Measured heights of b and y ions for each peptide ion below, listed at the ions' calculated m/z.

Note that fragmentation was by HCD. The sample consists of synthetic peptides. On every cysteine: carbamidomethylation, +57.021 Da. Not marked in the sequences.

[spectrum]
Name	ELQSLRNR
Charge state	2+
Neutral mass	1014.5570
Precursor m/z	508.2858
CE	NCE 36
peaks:
175.119   55 (y1)
243.134   18 (b2)
279.677   8 (y4^2)
289.162   30 (y2)
323.193   12 (y5^2)
371.193   7 (b3)
387.222   27 (y6^2)
443.764   100 (y7^2)
445.263   5 (y3)
458.225   3 (b4)
558.347   4 (y4)
645.379   18 (y5)
727.410   16 (b6)
773.438   17 (y6)
841.453   23 (b7)

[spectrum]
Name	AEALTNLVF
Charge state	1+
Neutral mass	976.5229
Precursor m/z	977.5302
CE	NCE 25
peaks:
166.086   2 (y1)
201.087   2 (b2)
265.155   3 (y2)
272.124   15 (b3)
378.239   2 (y3)
385.208   8 (b4)
486.256   11 (b5)
492.282   3 (y4)
593.329   3 (y5)
600.299   26 (b6)
706.413   5 (y6)
713.383   100 (b7)
812.451   42 (b8)

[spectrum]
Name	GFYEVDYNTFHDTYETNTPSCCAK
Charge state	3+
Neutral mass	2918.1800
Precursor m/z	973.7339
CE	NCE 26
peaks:
205.097   14 (b2)
361.652   5 (y6^2)
368.160   28 (b3)
378.181   4 (y3)
497.203   26 (b4)
596.271   9 (b5)
625.243   4 (y5)
722.296   86 (y6)
823.344   24 (y7)
842.341   9 (y14^2)
915.875   10 (y15^2)
937.387   19 (y8)
966.399   10 (y16^2)
1023.420   9 (y17^2)
1038.434   24 (y9)
1104.952   33 (y18^2)
1162.465   100 (y19^2)
1167.477   19 (y10)
1211.999   76 (y20^2)
1276.521   52 (y21^2)
1358.052   34 (y22^2)
1431.587   4 (y23^2)
1431.588   4 (y12)
1546.615   5 (y13)
1683.674   5 (y14)
1752.718   3 (b14)
1881.760   3 (b15)

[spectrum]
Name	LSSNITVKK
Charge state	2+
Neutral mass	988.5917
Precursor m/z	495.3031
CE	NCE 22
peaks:
147.113   27 (y1)
201.123   82 (b2)
275.208   10 (y2)
395.245   63 (y7^2)
438.761   79 (y8^2)
475.324   35 (y4)
515.282   8 (b5)
702.451   10 (y6)
789.483   100 (y7)
843.493   9 (b8)
876.515   62 (y8)

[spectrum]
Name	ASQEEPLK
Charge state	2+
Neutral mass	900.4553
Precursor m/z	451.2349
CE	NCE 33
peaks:
147.113   82 (y1)
159.076   40 (b2)
357.250   100 (y3)
615.335   58 (y5)
743.393   24 (y6)
830.425   22 (y7)

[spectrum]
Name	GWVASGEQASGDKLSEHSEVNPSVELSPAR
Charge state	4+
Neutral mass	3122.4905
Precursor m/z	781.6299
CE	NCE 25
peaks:
172.108   2 (y3^2)
175.119   5 (y1)
244.108   100 (b2)
336.687   2 (y6^2)
343.176   34 (b3)
343.209   13 (y3)
386.222   4 (y7^2)
414.214   10 (b4)
430.241   35 (y4)
478.264   16 (y9^2)
501.246   5 (b5)
543.325   29 (y5)
672.367   40 (y6)
723.666   1 (b21^3)
761.386   2 (y14^2)
770.384   3 (y22^3)
771.436   25 (y7)
785.028   5 (b23^3)
813.070   3 (y23^3)
856.084   2 (y24^3)
858.468   3 (y8)
869.424   3 (y16^2)
870.403   1 (b17^2)
875.091   15 (y25^3)
898.760   6 (b26^3)
904.102   45 (y26^3)
913.919   7 (b18^2)
925.966   2 (y17^2)
927.770   84 (b27^3)
927.781   84 (y27^3)
955.521   7 (y9)
960.804   59 (y28^3)
990.013   1 (y18^2)
1027.974   4 (b20^2)
1069.564   5 (y10)
1084.996   33 (b21^2)
1119.553   4 (y21^2)
1155.072   3 (y22^2)
1177.038   7 (b23^2)
1226.572   3 (b24^2)
1291.094   6 (b25^2)

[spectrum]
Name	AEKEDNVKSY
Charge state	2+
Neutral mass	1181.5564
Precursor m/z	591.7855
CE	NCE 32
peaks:
182.081   43 (y1)
201.087   34 (b2)
269.113   90 (y2)
397.208   42 (y3)
491.746   100 (y8^2)
501.249   59 (b9^2)
725.346   43 (y6)
786.363   88 (b7)
854.389   67 (y7)
982.484   46 (y8)

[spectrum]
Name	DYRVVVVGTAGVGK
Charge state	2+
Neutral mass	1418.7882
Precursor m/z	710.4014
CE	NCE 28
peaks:
147.113   5 (y1)
204.134   23 (y2)
303.203   4 (y3)
360.224   7 (y4)
431.261   4 (y5)
435.199   2 (b3)
495.274   3 (b9^2)
530.793   1 (b10^2)
534.267   1 (b4)
559.304   5 (b11^2)
571.356   1 (y12^2)
589.330   9 (y7)
633.336   3 (b5)
652.888   100 (y13^2)
688.399   6 (y8)
732.404   7 (b6)
787.467   4 (y9)
831.472   8 (b7)
886.536   2 (y10)
888.494   2 (b8)
985.604   2 (y11)
989.541   5 (b9)
1060.579   7 (b10)
1117.600   17 (b11)
1216.668   18 (b12)
1273.690   7 (b13)

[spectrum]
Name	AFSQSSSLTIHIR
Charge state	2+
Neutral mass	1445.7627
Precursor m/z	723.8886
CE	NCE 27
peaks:
175.119   23 (y1)
219.113   38 (b2)
288.203   10 (y2)
306.145   11 (b3)
425.262   38 (y3)
434.203   4 (b4)
507.291   7 (y9^2)
521.235   10 (b5)
538.346   21 (y4)
571.320   15 (y10^2)
614.836   100 (y11^2)
639.394   38 (y5)
688.370   19 (y12^2)
752.478   23 (y6)
839.510   39 (y7)
926.542   49 (y8)
1013.574   88 (y9)
1141.632   16 (y10)
1159.574   7 (b11)
1228.664   34 (y11)
1272.658   13 (b12)

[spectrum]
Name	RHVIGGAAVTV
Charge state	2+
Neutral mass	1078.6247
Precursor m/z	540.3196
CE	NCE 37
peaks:
110.071   1 (imm H)
118.086   10 (y1)
219.134   51 (y2)
282.174   1 (b5^2)
294.167   3 (b2)
310.685   20 (b6^2)
318.202   1 (y3)
346.204   38 (b7^2)
381.722   11 (b8^2)
393.236   6 (b3)
481.780   1 (b10^2)
506.320   6 (b4)
563.341   2 (b5)
620.363   18 (b6)
691.400   45 (b7)
762.437   100 (b8)
861.505   28 (b9)
962.553   2 (b10)

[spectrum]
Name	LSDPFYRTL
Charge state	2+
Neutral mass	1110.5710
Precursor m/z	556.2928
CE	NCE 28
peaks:
132.102   2 (y1)
201.123   12 (b2)
233.150   2 (y2)
316.150   9 (b3)
350.195   3 (y5^2)
389.251   6 (y3)
398.721   51 (y6^2)
413.203   1 (b4)
456.235   13 (y7^2)
490.745   1 (b8^2)
552.314   17 (y4)
560.271   1 (b5)
699.382   18 (y5)
723.335   1 (b6)
796.435   100 (y6)
879.436   2 (b7)
911.462   28 (y7)
980.484   3 (b8)
998.494   25 (y8)

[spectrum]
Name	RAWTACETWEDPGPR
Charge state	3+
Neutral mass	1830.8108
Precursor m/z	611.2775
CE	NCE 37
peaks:
175.119   9 (y1)
213.627   3 (y4^2)
258.140   3 (b4^2)
329.193   4 (y3)
426.246   100 (y4)
515.273   6 (b4)
541.273   2 (y5)
586.310   17 (b5)
670.315   7 (y6)
746.340   6 (b6)
856.395   6 (y7)
875.383   10 (b7)
957.442   5 (y8)
976.431   8 (b8)
1162.510   2 (b9)

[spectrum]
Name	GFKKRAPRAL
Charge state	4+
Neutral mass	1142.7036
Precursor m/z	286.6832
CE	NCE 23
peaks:
132.102   18 (y1)
309.198   11 (b5^2)
313.879   22 (y8^3)
314.531   81 (b8^3)
338.210   35 (b9^3)
359.240   14 (y3)
362.901   100 (y9^3)
406.267   62 (y7^2)
456.293   15 (y4)
470.314   24 (y8^2)

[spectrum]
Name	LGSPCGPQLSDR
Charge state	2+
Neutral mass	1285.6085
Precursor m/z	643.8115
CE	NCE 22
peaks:
171.113   2 (b2)
175.119   2 (y1)
258.145   4 (b3)
290.146   2 (y2)
355.198   1 (b4)
377.178   5 (y3)
466.716   1 (y8^2)
490.262   2 (y4)
515.243   100 (y9^2)
558.759   29 (y10^2)
572.250   3 (b6)
587.269   5 (y11^2)
618.321   1 (y5)
715.373   5 (y6)
772.395   10 (y7)
797.361   1 (b8)
910.445   3 (b9)
932.425   4 (y8)
997.477   1 (b10)
1029.478   9 (y9)
1112.504   1 (b11)
1116.510   1 (y10)
1173.532   1 (y11)